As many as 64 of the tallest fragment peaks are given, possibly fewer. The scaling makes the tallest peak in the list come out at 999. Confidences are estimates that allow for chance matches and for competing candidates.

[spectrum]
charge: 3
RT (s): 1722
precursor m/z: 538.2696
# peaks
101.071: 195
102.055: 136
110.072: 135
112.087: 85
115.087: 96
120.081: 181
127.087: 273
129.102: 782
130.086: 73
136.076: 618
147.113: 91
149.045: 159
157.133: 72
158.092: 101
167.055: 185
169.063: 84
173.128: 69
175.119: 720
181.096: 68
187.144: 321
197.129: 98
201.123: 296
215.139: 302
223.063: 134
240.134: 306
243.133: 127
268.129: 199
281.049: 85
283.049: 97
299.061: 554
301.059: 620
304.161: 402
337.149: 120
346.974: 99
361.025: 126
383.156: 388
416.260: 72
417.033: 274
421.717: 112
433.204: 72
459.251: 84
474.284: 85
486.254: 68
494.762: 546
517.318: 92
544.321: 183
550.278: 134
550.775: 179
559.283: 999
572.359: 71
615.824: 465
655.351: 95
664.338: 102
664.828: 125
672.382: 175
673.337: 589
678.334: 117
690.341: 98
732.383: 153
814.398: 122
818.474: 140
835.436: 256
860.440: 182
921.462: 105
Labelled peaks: 559.283: y9^2 | 175.119: y1 | 673.337: y11^2 | 494.762: y8^2 | 615.824: y10^2 | 304.161: y2 | 383.156: b4 | 240.134: a3 | 215.139: int IE-28 | 268.129: b3 | 101.071: Q immonium | 550.775: y9-17^2 | 102.055: E immonium | 550.278: y9-18^2 | 243.133: int IE | 664.828: y11-17^2 | 664.338: y11-18^2 | 158.092: y1-17 | 690.341: y5 | 112.087: R-17 immonium | 169.063: b2 | 433.204: y3 | 486.254: y8-17^2
Proposed sequence: (-17.03)-QGVDIEAARKEEER - 99%
Elemental formula: C66H109N21O26
Calculated monoisotopic mass: 1611.7853 Da
Explained intensity: 46%
Backbone bonds with an ion: 9 of 13
Protein match: Protein phosphatase 1 regulatory subunit 12A (PPP1R12A, O14974)
Measured neutral mass: 1611.787 Da

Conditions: Sample source (organism): Homo sapiens. Protease used: trypsin. Fragmentation = HCD.